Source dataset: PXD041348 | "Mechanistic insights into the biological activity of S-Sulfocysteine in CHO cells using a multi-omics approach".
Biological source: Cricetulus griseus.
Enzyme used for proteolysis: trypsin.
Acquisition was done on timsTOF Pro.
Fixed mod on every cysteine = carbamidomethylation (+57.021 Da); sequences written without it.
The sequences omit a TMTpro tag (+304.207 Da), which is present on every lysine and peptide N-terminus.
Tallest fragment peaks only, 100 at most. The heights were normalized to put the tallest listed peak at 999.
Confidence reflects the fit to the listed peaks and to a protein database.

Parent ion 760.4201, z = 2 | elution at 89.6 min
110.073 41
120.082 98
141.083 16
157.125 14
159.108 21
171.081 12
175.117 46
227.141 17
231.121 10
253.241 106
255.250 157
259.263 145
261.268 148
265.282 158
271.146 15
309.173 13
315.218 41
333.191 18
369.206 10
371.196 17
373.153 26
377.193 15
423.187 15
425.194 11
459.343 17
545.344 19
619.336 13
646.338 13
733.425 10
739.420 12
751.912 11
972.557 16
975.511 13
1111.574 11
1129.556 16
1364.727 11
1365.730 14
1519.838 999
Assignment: ENALQDSVLAR
How sure: 90%
Modified residues: only the fixed ones
Chemical formula: C58[13C]7H111N17[15N]2O22
Monoisotopic mass: 1518.8327 Da
Explained intensity: 48%
Bonds covered: 4 of 10
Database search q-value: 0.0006
Identified fragments: y1 175.117, y5 545.344, b3 619.336, prec-NH3(2+) 751.912, y9 972.557, b6 975.511, prec 1519.838